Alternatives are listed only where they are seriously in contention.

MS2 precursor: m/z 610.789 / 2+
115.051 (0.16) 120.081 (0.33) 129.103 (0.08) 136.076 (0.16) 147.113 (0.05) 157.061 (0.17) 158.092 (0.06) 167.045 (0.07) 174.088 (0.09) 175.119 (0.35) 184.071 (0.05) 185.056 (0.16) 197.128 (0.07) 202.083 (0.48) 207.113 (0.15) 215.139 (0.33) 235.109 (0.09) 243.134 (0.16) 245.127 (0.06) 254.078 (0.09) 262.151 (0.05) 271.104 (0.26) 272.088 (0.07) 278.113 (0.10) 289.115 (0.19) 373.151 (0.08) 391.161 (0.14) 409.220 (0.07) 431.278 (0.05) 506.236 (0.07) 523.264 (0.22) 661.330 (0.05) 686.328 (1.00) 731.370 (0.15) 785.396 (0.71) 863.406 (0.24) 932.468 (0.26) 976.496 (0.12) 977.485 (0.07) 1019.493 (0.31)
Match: SNSFVYNFSR
Est. probability: 0.99
Intensity explained: 72%
Bond coverage: 8 of 9
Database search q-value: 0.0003
Source protein: Soluble ligand binding domain-containingprotein (TPE_1069, S5ZTV9)
Location: 445-454
Order taken from the database: S1-N2
Fragment matches: 120.081 is Imm-F, 136.076 is Imm-Y, 158.092 is y1-NH3, 174.088 is a2, 175.119 is y1, 184.071 is b2-H2O, 185.056 is b2-NH3, 202.083 is b2, 207.113 is internal SF-CO, 235.109 is internal SF, 245.127 is y2-NH3, 262.151 is y2, 271.104 is b3-H2O, 272.088 is b3-NH3, 278.113 is internal YN, 289.115 is b3, 409.220 is y3, 506.236 is y4-NH3, 523.264 is y4, 686.328 is y5, 785.396 is y6, 932.468 is y7, 1019.493 is y8

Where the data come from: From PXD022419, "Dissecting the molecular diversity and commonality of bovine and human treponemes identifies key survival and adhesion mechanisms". Experimental condition: organism: Treponema pedis; material: cell pellet. Enzyme: trypsin. Mass spectrometer used: Q Exactive.